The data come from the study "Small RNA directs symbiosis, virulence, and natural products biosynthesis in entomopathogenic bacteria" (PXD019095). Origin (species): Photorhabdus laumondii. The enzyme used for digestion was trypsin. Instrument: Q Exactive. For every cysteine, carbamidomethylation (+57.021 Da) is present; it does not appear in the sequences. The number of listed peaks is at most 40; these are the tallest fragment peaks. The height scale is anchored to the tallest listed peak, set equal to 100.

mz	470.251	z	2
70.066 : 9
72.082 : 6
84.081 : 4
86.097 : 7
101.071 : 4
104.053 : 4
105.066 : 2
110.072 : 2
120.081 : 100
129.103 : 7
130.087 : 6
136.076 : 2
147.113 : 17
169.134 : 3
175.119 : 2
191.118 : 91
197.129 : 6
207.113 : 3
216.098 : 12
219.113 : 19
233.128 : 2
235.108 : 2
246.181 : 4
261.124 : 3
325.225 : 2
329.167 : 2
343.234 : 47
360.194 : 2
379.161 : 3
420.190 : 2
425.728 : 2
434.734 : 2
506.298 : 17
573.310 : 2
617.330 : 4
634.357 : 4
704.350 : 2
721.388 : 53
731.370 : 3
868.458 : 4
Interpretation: AFSQYPVK 99%
Chemical formula: C45H66N10O12
Bond coverage: 7 of 7
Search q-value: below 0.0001
Protein: 2',3'-cyclic-nucleotide 2'-phosphodiesterase/3'-nucleotidase (GPY51_09565, A0A6L9JI84)
Location: 624-631
Species: Photorhabdus laumondii
Order taken from the database: none
Peaks accounted for:
70.066 : 9 imm. P
72.082 : 6 imm. V
84.081 : 4 imm. K-NH3
86.097 : 7 n/a
101.071 : 4 imm. Q
104.053 : 4 n/a
105.066 : 2 n/a
110.072 : 2 n/a
120.081 : 100 imm. F
129.103 : 7 y1-H2O
130.087 : 6 y1-NH3
136.076 : 2 imm. Y
147.113 : 17 y1
169.134 : 3 internal PV-CO
175.119 : 2 n/a
191.118 : 91 a2
197.129 : 6 internal PV
207.113 : 3 internal FS-CO
216.098 : 12 internal SQ
219.113 : 19 b2
233.128 : 2 internal YP-CO
235.108 : 2 internal FS
246.181 : 4 y2
261.124 : 3 internal YP
325.225 : 2 y3-H2O
329.167 : 2 n/a
343.234 : 47 y3
360.194 : 2 internal YPV
379.161 : 3 internal SQY
420.190 : 2 n/a
425.728 : 2 y7-H2O++
434.734 : 2 y7++
506.298 : 17 y4
573.310 : 2 n/a
617.330 : 4 y5-NH3
634.357 : 4 y5
704.350 : 2 n/a
721.388 : 53 y6
731.370 : 3 n/a
868.458 : 4 y7